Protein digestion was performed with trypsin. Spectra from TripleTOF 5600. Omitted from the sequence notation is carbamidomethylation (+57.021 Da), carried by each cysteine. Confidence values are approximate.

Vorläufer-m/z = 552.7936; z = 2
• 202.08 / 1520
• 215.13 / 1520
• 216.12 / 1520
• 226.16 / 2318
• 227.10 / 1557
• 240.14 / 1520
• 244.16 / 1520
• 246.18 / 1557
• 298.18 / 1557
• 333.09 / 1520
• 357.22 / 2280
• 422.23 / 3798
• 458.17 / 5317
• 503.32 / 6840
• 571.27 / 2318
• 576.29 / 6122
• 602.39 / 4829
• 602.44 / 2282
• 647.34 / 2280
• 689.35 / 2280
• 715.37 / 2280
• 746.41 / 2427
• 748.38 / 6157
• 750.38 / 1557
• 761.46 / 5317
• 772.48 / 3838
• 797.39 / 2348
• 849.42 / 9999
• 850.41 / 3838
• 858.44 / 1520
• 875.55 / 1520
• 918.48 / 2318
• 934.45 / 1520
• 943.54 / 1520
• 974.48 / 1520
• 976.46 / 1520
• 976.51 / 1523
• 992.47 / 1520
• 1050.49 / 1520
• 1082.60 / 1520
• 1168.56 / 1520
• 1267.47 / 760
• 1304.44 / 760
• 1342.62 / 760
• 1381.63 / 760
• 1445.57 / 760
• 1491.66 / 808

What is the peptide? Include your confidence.
AAITTAWTNR, confident

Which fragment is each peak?
357.22,b4
576.29,y4
647.34,y5
715.37,b7
748.38,y6
849.42,y7

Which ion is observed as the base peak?
m/z 849.42 is labelled y7, which refers to the last 7 residues (TTAWTNR), charge 1+.

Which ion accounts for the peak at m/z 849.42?
mz=849.42; ion=y7; description=the last 7 residues (TTAWTNR), charge 1+